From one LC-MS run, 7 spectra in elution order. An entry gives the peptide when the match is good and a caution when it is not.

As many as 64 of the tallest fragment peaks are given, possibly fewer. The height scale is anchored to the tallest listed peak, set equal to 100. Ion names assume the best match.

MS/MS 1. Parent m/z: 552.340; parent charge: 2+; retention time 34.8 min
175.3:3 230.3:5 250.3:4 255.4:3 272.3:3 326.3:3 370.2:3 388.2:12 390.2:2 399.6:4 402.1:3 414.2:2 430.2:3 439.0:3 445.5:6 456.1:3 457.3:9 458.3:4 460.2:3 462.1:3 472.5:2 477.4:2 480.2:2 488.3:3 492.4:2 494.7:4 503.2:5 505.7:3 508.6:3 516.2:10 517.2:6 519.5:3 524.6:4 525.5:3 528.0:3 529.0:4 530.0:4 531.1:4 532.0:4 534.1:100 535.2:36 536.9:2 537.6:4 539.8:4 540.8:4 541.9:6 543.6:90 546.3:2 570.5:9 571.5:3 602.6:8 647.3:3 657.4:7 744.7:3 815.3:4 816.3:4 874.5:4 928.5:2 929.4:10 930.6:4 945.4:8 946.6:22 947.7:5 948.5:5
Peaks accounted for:
534.1 → y5
647.3 → y6 +I
457.3 → b2 +K[TMT6plex]V
570.5 → b3 +I
657.4 → b4 +S
815.3 → b6 +SA
929.4 → b7 +N
430.2 → y4-NH3
516.2 → y5-H2O
543.6 → precursor-H2O^2
535.2 → y5+i
571.5 → b3+i
930.6 → b7+i
Top candidate: K[TMT6plex]VISSANR
Match confidence: 70%
Not ruled out: -

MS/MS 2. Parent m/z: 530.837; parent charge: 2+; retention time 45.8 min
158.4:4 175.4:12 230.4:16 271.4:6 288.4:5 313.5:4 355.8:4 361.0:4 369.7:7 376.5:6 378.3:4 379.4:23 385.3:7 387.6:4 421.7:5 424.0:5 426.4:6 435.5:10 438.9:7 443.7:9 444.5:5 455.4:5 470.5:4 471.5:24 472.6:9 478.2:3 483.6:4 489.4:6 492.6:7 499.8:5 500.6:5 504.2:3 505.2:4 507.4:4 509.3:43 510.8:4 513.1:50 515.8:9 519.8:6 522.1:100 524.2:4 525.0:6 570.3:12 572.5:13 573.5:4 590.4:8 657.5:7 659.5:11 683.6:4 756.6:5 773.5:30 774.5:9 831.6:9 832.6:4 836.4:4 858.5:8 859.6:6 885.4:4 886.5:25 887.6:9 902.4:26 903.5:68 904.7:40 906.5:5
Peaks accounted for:
175.4 → y1 +R
288.4 → y2 +L
489.4 → y4 +SN
590.4 → y5 +T
471.5 → b2 +K[TMT6plex]L
572.5 → b3 +T
659.5 → b4 +S
773.5 → b5 +N
886.5 → b6 +L
385.3 → y3-NH3
756.6 → b5-NH3
522.1 → precursor-H2O^2
472.6 → b2+i
573.5 → b3+i
774.5 → b5+i
887.6 → b6+i
Top candidate: K[TMT6plex]LTSNLR
Match confidence: 25%
Not ruled out: -

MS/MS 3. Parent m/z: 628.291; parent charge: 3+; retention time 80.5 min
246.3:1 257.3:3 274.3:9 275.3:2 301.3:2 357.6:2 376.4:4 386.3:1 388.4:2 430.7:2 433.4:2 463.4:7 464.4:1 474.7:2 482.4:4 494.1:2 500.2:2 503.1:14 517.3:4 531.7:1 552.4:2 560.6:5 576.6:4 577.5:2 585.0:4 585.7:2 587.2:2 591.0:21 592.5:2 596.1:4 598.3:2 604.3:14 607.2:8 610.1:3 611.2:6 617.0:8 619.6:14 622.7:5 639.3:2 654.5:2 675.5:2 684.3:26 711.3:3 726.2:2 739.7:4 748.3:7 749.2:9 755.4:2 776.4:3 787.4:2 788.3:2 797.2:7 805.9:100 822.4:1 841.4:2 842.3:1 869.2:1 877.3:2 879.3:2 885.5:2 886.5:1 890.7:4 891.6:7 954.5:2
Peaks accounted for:
376.4 → y1 +K[TMT6plex]
463.4 → y2 +S
576.6 → y3 +L
503.1 → y7^2
560.6 → y8^2 +D
604.3 → y9^2 +S
684.3 → y10^2 +C[Carbamidomethyl]
805.9 → y12^2 +NE
885.5 → y13^2 +C[Carbamidomethyl]
591.0 → y13^3
274.3 → b2 +LC[Carbamidomethyl]
517.3 → b4 +NE
654.5 → b11^2
464.4 → y2+i
577.5 → y3+i
Top candidate: LC[Carbamidomethyl]NEC[Carbamidomethyl]SDGSFHLSK[TMT6plex]
Match confidence: 99%
Not ruled out: -

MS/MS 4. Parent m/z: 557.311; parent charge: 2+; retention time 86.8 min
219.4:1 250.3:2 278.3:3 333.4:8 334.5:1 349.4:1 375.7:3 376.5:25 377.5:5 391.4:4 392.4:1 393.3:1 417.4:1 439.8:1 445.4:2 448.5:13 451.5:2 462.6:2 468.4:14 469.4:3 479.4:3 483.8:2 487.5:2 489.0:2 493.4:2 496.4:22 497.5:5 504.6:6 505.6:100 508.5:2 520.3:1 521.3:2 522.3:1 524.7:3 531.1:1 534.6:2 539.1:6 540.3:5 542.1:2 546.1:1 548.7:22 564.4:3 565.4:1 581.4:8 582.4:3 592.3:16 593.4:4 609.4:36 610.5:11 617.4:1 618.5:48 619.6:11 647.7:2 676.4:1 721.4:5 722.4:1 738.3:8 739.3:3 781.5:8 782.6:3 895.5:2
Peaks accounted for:
376.5 → y1 +K[TMT6plex]
505.6 → y2 +E
618.5 → y3 +I
781.5 → y4 +Y
391.4 → y4^2
895.5 → y5 +N
448.5 → y5^2
333.4 → b3 +FAN
496.4 → b4 +Y
609.4 → b5 +I
738.3 → b6 +E
479.4 → b4-NH3
592.3 → b5-NH3
721.4 → b6-NH3
468.4 → a4
581.4 → a5
548.7 → precursor-H2O^2
377.5 → y1+i
497.5 → b4+i
593.4 → b5-NH3+i
610.5 → b5+i
619.6 → y3+i
722.4 → b6-NH3+i
739.3 → b6+i
782.6 → y4+i
Top candidate: FANYIEK[TMT6plex]
Match confidence: 99%
Not ruled out: -

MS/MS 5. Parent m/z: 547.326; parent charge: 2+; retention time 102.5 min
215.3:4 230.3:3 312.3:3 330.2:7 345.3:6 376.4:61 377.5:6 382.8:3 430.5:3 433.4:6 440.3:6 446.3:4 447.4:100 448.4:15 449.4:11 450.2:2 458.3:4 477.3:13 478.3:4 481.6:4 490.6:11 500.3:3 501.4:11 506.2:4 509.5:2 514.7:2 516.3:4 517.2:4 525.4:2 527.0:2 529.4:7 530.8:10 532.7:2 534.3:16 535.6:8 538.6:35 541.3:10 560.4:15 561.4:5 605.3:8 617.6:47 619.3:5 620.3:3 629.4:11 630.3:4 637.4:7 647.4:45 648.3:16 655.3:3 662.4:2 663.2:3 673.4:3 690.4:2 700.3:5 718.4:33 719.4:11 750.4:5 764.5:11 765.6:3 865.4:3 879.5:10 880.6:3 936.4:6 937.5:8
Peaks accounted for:
376.4 → y1 +K[TMT6plex]
447.4 → y2 +A
560.4 → y3 +L
617.6 → y4 +G
764.5 → y5 +F
879.5 → y6 +D
215.3 → b2 +IT
330.2 → b3 +D
477.3 → b4 +F
534.3 → b5 +G
647.4 → b6 +L
718.4 → b7 +A
312.3 → b3-H2O
516.3 → b5-H2O
629.4 → b6-H2O
538.6 → precursor-H2O^2
377.5 → y1+i
448.4 → y2+i
478.3 → b4+i
561.4 → y3+i
630.3 → b6-H2O+i
648.3 → b6+i
719.4 → b7+i
765.6 → y5+i
880.6 → y6+i
Top candidate: ITDFGLAK[TMT6plex]
Match confidence: 99%
Not ruled out: -

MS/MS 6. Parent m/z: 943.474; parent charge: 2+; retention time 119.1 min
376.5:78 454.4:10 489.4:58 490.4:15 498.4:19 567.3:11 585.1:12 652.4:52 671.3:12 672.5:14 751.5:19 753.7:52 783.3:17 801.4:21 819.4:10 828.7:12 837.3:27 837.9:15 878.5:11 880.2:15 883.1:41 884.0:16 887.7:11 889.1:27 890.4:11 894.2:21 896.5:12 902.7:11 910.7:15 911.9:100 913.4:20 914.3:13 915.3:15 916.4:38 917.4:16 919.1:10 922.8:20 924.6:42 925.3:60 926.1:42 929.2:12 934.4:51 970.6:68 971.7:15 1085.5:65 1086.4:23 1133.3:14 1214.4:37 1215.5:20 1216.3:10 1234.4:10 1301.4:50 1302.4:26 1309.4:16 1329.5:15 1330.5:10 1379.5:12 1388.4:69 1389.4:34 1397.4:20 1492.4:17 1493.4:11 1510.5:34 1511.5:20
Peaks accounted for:
376.5 → y1 +K[TMT6plex]
489.4 → y2 +L
652.4 → y3 +Y
753.7 → y4 +T
913.4 → y5 +C[Carbamidomethyl]
970.6 → y6 +G
1085.5 → y7 +D
1214.4 → y8 +E
1301.4 → y9 +S
1388.4 → y10 +S
751.5 → y11^2 +L
837.3 → y13^2 +GD
894.2 → y14^2 +L
498.4 → b5
585.1 → b6 +S
672.5 → b7 +S
801.4 → b8 +E
916.4 → b9 +D
1133.3 → b11 +GC[Carbamidomethyl]
1234.4 → b12 +T
1510.5 → b14 +YL
896.5 → y5-NH3
567.3 → b6-H2O
783.3 → b8-H2O
1379.5 → b13-H2O
934.4 → precursor-H2O^2
490.4 → y2+i
914.3 → y5+i
917.4 → b9+i
971.7 → y6+i
1086.4 → y7+i
1215.5 → y8+i
1302.4 → y9+i
1389.4 → y10+i
1511.5 → b14+i
Top candidate: VLGDLSSEDGC[Carbamidomethyl]TYLK[TMT6plex]
Match confidence: 99%
Not ruled out: -

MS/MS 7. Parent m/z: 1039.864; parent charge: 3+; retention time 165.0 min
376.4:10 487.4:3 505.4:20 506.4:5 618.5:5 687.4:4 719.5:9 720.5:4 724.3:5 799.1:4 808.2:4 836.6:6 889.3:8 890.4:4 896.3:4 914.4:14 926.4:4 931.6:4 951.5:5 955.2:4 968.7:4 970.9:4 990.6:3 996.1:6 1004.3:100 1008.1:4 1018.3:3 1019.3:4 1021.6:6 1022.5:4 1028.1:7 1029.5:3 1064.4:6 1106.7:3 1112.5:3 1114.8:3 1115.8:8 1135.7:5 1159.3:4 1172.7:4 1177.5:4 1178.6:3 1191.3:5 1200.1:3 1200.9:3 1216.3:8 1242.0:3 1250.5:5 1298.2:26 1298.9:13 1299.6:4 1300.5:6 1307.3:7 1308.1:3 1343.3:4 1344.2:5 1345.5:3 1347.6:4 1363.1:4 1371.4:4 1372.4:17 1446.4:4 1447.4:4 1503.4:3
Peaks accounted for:
376.4 → y1 +K[TMT6plex]
505.4 → y2 +E
618.5 → y3 +L
719.5 → y4 +T
1064.4 → y7 +DTE
1347.6 → y10 +GIL
808.2 → y13^2 +PVA
836.6 → y14^2 +G
951.5 → y16^2 +ET
1172.7 → y20^2
687.4 → b6
889.3 → b8 +SD
1345.5 → b12
914.4 → b18^2
1135.7 → b22^2
1200.1 → b23^2 +E
1307.3 → b25^2 +TL
487.4 → y2-H2O
931.6 → y6-H2O
1298.2 → b25-H2O^2
506.4 → y2+i
720.5 → y4+i
890.4 → b8+i
Top candidate: TQLASWSDPTEETGPVAGILDTETLEK[TMT6plex]
Match confidence: 99%
Not ruled out: -

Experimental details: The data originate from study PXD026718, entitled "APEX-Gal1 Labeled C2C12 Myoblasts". The sample was prepared from Mus musculus. The sample: strain: C2C12; material: myoblast cells; treatment: APEX-galectin-1 proximity labeling; extract: streptavidin enrichment of biotinylated proteins. The peptides come from proteins digested with trypsin. Fragment spectra were generated by CID and measured on Orbitrap Fusion. Fragment tolerance: 0.5 m/z.